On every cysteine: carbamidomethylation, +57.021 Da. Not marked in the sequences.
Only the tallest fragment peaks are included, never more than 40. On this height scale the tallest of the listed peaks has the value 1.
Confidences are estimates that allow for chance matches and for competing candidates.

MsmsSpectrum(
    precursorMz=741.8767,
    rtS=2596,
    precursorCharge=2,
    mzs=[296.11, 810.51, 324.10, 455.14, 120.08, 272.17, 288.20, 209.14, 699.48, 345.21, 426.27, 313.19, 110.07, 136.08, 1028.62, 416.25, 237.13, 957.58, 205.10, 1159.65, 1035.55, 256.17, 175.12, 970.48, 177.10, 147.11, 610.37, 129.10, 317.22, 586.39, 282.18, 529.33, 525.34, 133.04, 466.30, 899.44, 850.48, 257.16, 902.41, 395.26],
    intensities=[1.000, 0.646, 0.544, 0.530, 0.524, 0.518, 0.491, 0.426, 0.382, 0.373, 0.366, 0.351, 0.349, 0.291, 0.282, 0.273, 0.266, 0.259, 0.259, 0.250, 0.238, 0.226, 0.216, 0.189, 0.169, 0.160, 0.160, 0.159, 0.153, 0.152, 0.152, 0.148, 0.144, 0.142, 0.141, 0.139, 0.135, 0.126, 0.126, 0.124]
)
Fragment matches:
y1 +K 147.11
y3 +PT 345.21
y4 +A 416.25
y5 +I 529.33
y8 +PAI 810.51
y9 +F 957.58
y10 +A 1028.62
y11 +M 1159.65
b2 +CY 324.10
b3 +M 455.14
y1-H2O 129.10
a1 133.04
a2 296.11
internal PAI 282.18
internal PAII 395.26
internal PAIIA 466.30
immonium F 120.08
immonium Y 136.08
Ranking:
1. CYMAFPAIIAPTK (confidence 0.99)
PTMs: only the fixed ones | Monoisotopic mass: 1481.7411 Da | Precursor error: -1.5 ppm | Bonds covered: 8 of 12 | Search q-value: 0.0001 | Residues whose order the peaks leave open: C1-Y2, P6-I8, P11-T12

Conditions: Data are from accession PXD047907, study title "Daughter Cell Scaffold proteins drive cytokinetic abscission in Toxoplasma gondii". Source species: Toxoplasma gondii GT1. Conditions of this sample: material: tachyzoites. Enzymatic digestion was performed using trypsin. The mass spectrometer was Q Exactive.